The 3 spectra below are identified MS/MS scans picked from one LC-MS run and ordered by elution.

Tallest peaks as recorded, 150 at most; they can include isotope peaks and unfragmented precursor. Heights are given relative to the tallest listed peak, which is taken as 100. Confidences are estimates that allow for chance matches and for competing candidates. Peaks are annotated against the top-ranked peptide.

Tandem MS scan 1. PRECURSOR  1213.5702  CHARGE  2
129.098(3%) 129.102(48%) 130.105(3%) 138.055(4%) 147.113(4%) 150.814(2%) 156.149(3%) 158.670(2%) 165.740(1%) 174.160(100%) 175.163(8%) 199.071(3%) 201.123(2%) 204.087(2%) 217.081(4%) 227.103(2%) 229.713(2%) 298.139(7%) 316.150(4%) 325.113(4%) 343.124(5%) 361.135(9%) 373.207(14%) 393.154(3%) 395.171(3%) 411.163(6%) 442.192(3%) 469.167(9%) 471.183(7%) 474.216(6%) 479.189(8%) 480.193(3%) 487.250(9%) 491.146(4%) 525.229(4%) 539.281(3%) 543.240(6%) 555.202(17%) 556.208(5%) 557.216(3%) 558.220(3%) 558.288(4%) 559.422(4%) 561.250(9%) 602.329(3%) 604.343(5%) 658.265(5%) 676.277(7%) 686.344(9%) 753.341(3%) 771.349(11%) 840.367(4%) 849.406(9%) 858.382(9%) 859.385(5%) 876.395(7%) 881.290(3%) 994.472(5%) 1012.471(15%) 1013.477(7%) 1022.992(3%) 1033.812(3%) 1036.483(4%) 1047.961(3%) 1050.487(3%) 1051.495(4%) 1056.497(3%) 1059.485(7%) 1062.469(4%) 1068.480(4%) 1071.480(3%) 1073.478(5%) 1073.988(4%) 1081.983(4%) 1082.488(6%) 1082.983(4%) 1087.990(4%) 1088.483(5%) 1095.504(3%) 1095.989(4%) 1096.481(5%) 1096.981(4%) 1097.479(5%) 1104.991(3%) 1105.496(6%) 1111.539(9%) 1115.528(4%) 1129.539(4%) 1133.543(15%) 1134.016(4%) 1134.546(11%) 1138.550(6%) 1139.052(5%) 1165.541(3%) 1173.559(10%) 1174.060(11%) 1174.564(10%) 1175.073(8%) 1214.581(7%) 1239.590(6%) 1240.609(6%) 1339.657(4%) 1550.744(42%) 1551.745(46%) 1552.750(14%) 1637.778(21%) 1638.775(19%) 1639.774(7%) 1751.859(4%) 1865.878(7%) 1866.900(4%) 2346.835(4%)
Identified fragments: y1-H2O (129.102), y1-H2O 13C (130.105), y1 (147.113), b2-H2O (199.071), b2 (217.081), b3-H2O (298.139), b3 (316.150), int SGTD (361.135), y3 (373.207), b5-H2O (442.192), y4 (487.250), int PDVQV (539.281), b6-H2O (543.240), y5 (558.288), b6 (561.250), b7-H2O (658.265), b7 (676.277), y6 (686.344), b8-H2O (771.349), y7 (849.406), b9-H2O (858.382), b9-H2O 13C (859.385), b9 (876.395), y8 (1012.471), y8 13C (1013.477), y9 (1111.539), y10 (1239.590), y13 (1550.744), y13 13C (1551.745), y13 13C2 (1552.750), y14 (1637.778), y14 13C (1638.775), y14 13C2 (1639.774), y16 (1865.878)
Possible identities:
* DTVSGTDLSPDVQVYYQANPEK (99%)
Elemental formula: C105H160N26O40
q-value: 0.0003

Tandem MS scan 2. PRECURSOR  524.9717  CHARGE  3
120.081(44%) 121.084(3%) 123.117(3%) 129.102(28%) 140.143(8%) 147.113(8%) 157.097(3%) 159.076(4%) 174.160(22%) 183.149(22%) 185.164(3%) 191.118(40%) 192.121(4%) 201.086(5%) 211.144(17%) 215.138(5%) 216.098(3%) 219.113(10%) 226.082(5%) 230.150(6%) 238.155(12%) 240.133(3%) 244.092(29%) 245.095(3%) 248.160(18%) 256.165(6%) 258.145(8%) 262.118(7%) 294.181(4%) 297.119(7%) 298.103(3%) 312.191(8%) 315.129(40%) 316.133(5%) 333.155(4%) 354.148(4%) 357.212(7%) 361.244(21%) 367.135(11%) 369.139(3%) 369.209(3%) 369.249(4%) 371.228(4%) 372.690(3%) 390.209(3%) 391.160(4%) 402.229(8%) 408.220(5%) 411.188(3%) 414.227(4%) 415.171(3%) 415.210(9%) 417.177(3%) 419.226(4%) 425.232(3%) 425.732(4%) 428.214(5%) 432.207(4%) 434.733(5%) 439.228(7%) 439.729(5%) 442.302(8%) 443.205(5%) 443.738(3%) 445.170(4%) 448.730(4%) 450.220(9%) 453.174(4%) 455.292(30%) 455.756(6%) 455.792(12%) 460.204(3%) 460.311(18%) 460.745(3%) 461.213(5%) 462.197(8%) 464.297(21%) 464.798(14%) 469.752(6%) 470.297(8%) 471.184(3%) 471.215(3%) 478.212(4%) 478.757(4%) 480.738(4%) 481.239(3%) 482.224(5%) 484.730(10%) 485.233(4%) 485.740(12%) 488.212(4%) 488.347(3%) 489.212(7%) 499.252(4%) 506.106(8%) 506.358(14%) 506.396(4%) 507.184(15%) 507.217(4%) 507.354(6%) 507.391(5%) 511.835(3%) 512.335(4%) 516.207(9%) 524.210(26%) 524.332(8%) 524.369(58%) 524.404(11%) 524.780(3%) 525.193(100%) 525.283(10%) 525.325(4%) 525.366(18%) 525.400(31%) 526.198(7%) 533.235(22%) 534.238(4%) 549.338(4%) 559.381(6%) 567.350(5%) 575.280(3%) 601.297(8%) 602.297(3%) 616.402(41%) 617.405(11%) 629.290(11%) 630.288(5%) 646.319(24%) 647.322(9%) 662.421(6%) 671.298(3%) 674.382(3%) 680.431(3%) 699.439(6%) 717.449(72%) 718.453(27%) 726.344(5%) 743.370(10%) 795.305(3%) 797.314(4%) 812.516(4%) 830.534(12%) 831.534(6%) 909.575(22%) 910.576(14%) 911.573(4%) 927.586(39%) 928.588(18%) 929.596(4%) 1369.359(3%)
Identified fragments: imm(F) (120.081), imm(F) 13C (121.084), y1-H2O (129.102), y1 (147.113), int GV (157.097), int TG (159.076), int LP-CO (183.149), a2 (191.118), a2 13C (192.121), int EA (201.086), int LP (211.144), int LT (215.138), int NE-CO (216.098), b2 (219.113), int NE-H2O (226.082), y2-H2O (230.150), int TGV-H2O (240.133), int NE (244.092), int NE 13C (245.095), y2 (248.160), int GVV (256.165), int TGV (258.145), int FN (262.118), int PLT-H2O (294.181), int NEA-H2O (297.119), int PLT (312.191), int NEA (315.129), int NEA 13C (316.133), b3 (333.155), int TGVV (357.212), y3 (361.244), int GVVL (369.249), int LTGV (371.228), int FNE (391.160), int NEAL (428.214), y4-H2O (442.302), b4-NH3 (445.170), y9-H2O 2+ (455.292), y9-H2O 2+ 13C (455.792), y4 (460.311), b4 (462.197), y9 2+ (464.297), y9 2+ 13C (464.798), y10-H2O 2+ (511.835), y10-H2O 2+ 13C (512.335), b5-NH3 (516.207), b5 (533.235), b5 13C (534.238), y5 (559.381), int PLTGVV (567.350), y6 (616.402), y6 13C (617.405), b6-NH3 (629.290), b6-NH3 13C (630.288), b6 (646.319), b6 13C (647.322), y7-H2O (699.439), y7 (717.449), y7 13C (718.453), b7-NH3 (726.344), b7 (743.370), y8-H2O (812.516), y8 (830.534), y8 13C (831.534), y9-H2O (909.575), y9-H2O 13C (910.576), y9-H2O 13C2 (911.573), y9 (927.586), y9 13C (928.588), y9 13C2 (929.596)
Possible identities:
* AFNEALPLTGVVLTK (99%)
Elemental formula: C73H121N17O21
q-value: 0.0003

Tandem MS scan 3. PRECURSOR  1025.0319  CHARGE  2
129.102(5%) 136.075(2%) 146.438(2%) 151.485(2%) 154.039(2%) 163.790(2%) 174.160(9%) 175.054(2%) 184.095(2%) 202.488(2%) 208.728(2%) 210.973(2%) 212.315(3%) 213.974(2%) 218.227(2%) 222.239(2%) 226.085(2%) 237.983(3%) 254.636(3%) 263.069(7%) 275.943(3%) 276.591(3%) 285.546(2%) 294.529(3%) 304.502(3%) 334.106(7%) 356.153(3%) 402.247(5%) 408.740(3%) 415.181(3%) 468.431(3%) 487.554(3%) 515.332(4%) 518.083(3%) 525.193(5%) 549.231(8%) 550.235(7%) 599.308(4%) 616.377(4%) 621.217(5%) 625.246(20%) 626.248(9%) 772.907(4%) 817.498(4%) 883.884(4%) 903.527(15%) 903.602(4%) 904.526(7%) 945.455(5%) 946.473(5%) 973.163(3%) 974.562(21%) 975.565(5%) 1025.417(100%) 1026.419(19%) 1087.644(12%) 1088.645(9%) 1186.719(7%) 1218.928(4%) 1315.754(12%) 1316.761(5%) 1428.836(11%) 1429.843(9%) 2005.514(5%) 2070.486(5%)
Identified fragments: b2 (263.069), b3 (334.106), y3 (402.247), y4 (515.332), y5 (616.377), b6 (621.217), y8 (903.527), y8 13C (904.526), y9 (974.562), y9 13C (975.565), y10 (1087.644), y10 13C (1088.645), y11 (1186.719), y12 (1315.754), y12 13C (1316.761), y13 (1428.836), y13 13C (1429.843)
Possible identities:
* DM[Oxidation]ATGEIEVLASSLTIINR (99%)
Elemental formula: C86H149N23O32S
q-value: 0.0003

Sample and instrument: The proteins underwent trypsin digestion. Mass spectrometer: Q Exactive HF.